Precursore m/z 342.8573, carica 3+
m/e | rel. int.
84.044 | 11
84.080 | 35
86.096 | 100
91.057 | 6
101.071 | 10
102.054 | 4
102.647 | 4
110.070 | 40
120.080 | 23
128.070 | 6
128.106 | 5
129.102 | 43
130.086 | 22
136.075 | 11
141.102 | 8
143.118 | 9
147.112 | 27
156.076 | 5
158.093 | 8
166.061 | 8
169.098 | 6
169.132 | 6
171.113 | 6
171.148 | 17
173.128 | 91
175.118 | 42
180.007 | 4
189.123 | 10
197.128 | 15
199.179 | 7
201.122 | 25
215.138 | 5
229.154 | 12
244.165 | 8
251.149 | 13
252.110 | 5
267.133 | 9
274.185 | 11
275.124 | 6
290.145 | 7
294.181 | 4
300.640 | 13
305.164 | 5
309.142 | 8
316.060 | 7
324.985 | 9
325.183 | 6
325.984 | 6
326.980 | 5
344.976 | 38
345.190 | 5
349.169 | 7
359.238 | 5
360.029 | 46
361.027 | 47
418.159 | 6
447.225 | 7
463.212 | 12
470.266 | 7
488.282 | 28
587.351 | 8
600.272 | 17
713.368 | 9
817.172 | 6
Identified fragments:
147.112 y(1)
349.169 y(3)
463.212 y(4)
600.272 y(5)
300.640 y(5)++
305.164 y(8)+++
201.122 b(2)
129.102 y(1)-H2O
130.086 y(1)-NH3
173.128 a(2)
84.080 imm(K-NH3)
86.096 imm(L/I)
110.070 imm(H)
Assignment: ISIIHNSDK, confident, 99%
Modified residues: none | Calculated mass: 1025.5506 Da | Precursor error: -0.5 ppm | Share of listed intensity explained: 44% | Cleavages seen: 6 of 8

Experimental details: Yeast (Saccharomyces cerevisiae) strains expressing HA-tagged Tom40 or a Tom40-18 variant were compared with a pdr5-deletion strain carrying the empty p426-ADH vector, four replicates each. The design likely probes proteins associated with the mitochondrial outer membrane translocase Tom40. Sample conditions: organism: Saccharomyces cerevisiae. Digestion protease: trypsin. Fragmentation technique: HCD.